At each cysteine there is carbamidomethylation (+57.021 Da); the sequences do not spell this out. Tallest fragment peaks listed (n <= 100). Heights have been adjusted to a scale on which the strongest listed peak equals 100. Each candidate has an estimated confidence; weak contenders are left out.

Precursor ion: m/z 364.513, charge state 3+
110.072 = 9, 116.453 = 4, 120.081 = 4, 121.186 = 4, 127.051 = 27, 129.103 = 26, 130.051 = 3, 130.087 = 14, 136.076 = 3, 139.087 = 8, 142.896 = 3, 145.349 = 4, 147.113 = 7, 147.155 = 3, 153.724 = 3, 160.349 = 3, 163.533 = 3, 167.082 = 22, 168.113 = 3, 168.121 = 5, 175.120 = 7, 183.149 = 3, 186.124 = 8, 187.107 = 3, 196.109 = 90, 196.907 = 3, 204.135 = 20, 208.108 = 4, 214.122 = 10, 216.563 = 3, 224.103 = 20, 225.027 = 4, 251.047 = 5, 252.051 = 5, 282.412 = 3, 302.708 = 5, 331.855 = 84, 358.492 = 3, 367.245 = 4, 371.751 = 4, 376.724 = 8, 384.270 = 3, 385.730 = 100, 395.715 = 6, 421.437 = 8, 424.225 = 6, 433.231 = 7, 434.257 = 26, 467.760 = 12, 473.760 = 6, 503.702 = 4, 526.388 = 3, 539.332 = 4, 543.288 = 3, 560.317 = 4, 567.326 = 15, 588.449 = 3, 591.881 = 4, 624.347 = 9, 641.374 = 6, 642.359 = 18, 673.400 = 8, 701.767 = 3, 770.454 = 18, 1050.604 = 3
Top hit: GS(+79.97)PPLRAEGK - 0.99
Mods: phosphorylation on S2
Formula: C43H75N14O17P
Theoretical neutral mass: 1090.5172 Da
Intensity explained: 57%
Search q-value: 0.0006
Protein's organism: Homo sapiens
Neutral mass: 1090.517 Da
Matched peaks: b(2)-98 127.051 | y(1)-18 129.103 | y(1)-17 130.087 | y(1) 147.113 | y(2)-18 186.124 | y(2)-17 187.107 | y(2) 204.135 | b(3)-98 224.103 | b(2) 225.027 | p-98^3+ 331.855 | PLR internal 367.245 | y(7)-18^2+ 376.724 | y(7)^2+ 385.730 | b(8)-98^2+ 395.715 | b(9)-98^2+ 424.225 | y(8)^2+ 434.257 | y(5)-17 543.288 | y(5) 560.317 | PLRAE internal 567.326 | PLRAEG internal 624.347 | y(6) 673.400 | y(7) 770.454

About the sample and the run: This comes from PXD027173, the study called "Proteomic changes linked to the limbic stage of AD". Sampled organism(s): Homo sapiens. Sample details: material: brain tissue, hippocampal formation; clinical group: Alzheimer's disease (Braak stage III-IV); extract: Fe(III)-IMAC phosphopeptide enrichment. Digestion enzyme: trypsin. Tandem mass spectra were obtained on Q Exactive HF by means of HCD fragmentation.